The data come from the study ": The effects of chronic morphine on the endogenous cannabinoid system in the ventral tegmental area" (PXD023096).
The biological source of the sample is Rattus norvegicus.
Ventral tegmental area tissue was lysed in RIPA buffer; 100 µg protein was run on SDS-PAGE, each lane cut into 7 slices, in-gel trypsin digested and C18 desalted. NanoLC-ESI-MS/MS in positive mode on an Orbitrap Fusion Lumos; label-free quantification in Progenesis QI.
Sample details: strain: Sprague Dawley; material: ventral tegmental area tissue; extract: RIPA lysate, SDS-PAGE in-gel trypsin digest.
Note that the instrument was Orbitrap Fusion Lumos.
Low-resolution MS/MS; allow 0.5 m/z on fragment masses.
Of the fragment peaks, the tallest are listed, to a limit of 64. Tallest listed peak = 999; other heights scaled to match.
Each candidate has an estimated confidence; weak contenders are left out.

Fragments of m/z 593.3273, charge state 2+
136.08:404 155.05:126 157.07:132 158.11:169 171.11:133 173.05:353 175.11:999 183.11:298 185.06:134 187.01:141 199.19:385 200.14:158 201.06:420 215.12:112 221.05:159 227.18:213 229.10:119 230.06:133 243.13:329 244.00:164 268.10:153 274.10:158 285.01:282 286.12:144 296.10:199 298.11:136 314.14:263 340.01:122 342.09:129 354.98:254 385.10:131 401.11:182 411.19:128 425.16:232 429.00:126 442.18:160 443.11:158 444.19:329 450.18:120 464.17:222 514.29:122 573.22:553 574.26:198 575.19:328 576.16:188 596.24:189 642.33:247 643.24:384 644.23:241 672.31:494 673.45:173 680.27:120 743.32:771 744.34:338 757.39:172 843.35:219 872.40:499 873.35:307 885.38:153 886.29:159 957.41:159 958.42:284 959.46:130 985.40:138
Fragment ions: y1-H2O (157.07) | y1 (175.11) | a2 (215.12) | b2 (243.13) | y2 (274.10) | b3-H2O (296.10) | b3 (314.14) | b4-H2O (425.16) | y3 (444.19) | y4 (573.22) | y4 13C (574.26) | b5-NH3 (596.24) | y5 (743.32) | y5 13C (744.34) | y6 (872.40) | y6 13C (873.35)
Call: LEAEK[+42.0106]EK[+42.0106]VR - confident
Precursor error: -0.0 ppm
Matched intensity: 37%
Bond coverage: 7 of 8
Residues whose order the peaks leave open: L1-E2